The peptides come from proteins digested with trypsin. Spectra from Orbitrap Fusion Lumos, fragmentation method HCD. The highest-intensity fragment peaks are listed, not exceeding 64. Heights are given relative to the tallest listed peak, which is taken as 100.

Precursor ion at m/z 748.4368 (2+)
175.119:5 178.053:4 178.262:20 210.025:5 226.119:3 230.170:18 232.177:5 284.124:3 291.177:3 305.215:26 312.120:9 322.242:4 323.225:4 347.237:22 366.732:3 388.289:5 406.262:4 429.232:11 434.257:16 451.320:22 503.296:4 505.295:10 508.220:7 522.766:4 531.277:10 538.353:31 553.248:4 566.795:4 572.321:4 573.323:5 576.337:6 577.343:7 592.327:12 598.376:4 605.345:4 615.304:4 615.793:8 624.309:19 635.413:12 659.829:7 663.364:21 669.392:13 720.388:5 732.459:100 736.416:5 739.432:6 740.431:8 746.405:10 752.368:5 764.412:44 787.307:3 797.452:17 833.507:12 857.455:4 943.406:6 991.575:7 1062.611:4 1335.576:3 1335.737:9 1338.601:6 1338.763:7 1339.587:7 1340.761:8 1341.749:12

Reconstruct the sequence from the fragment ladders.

The precursor m/z of 748.4368 at charge 2+ translates to a neutral mass of 1494.859 Da.

Reading from the C-terminal end, the y series starts at water plus a proton (19.018):
y1 451.320: +432.302 = K(+304.21)
y2 538.353: +87.033 = S
y4 732.459: +194.106 = tentatively P + P
y5 833.507: +101.048 = T
y7 991.575: +158.068 = a gap that could be A + S, or G + T
y8 1062.611: +71.036 = A
From the last y ion up to MH+: 433.26 = E with the terminal +304.21

From a start of one proton (1.007), the b ions read from the N-terminal end:
b1 434.257: +433.250 = E with the terminal +304.21
b2 505.295: +71.038 = A
b3 592.327: +87.032 = S
b4 663.364: +71.037 = A
b5 764.412: +101.048 = T

From these steps alone: (+304.21)-EASAT[gap 194.106]SK(+304.21).

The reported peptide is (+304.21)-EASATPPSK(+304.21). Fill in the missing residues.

Gap 194.106 -> PP (194.106)
The peptide's calculated mass is 1494.854 Da.

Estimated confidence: secure
Marked peaks: y1 (451.320), y2 (538.353), y4 (732.459), y4(2+) (366.732), y5 (833.507), y7 (991.575), y8 (1062.611), b1 (434.257), b2 (505.295), b3 (592.327), b4 (663.364), b5 (764.412), b5-18 (746.405), a1 (406.262), a5 (736.416), parent-18(2+) (739.432), whole tag (305.215)
Further peaks fit a co-eluting peptide: (+304.21)-RHSGDFGADAQGAMSK(+304.21)/3 at m/z 748.39, with b2 (598.376), y3 (669.392), y4 (740.431), y5 (797.452), b5 (857.455)